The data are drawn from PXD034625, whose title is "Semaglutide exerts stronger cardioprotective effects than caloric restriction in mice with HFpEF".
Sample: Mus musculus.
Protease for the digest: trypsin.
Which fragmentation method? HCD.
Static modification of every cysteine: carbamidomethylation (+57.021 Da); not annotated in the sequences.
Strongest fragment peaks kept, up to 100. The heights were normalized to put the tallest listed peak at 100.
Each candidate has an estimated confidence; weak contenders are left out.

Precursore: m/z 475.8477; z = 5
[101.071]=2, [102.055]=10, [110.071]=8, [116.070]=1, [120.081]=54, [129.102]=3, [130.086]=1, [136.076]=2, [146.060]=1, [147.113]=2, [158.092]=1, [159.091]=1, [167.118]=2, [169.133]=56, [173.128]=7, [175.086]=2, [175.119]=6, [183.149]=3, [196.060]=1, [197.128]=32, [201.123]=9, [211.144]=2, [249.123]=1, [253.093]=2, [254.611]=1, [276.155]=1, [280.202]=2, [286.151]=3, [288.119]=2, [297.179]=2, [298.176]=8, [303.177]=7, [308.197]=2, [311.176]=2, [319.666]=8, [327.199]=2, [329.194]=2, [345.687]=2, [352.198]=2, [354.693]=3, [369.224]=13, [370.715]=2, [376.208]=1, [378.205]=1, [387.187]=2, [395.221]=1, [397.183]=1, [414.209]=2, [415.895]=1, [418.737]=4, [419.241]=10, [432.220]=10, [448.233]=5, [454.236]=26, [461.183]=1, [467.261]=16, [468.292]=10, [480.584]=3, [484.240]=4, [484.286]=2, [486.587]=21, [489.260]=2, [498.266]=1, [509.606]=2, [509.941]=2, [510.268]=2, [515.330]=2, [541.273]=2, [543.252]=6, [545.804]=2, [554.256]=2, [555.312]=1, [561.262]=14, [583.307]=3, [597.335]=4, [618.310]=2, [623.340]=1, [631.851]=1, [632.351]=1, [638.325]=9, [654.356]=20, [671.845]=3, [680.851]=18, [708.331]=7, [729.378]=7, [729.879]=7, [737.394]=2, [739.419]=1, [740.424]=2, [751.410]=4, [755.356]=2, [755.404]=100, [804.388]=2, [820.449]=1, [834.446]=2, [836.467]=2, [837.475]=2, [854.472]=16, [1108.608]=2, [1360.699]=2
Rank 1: LRVDHSVTSLHDPPLFEEQR
Certainty: high
Mods: none | Elemental formula: C104H163N31O33 | Theoretical neutral mass: 2374.2030 Da | Error: -0.4 ppm | Backbone bonds with an ion: 13 of 19 | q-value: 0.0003 | Residues whose order the peaks leave open: L1-D4, V7-S9, P14-L15
Annotated peaks:
imm(F): 120.08
b12+++: 454.24
b13+++: 486.59
b12++: 680.85
b4-NH3: 467.26
y4: 561.26
imm(E): 102.06
y3: 432.22
imm(H): 110.07
b13++ 13C: 729.88
y2: 303.18
y5: 708.33
b13++: 729.38
y1: 175.12
y4-H2O: 543.25
b6++: 354.69
b12-H2O++: 671.85
y2-NH3: 286.15
internal-PPL: 308.20
y6-NH3: 804.39
b10-H2O++: 545.80
b5++: 311.18
y3-H2O: 414.21
b10: 1108.61
b12: 1360.70
b9-H2O++: 489.26
imm(Q): 101.07
b15++: 834.45
b6-H2O++: 345.69
b4: 484.29
y1-NH3: 158.09
b9++: 498.27
b11++: 623.34
b7-H2O++: 395.22
b11+++: 415.90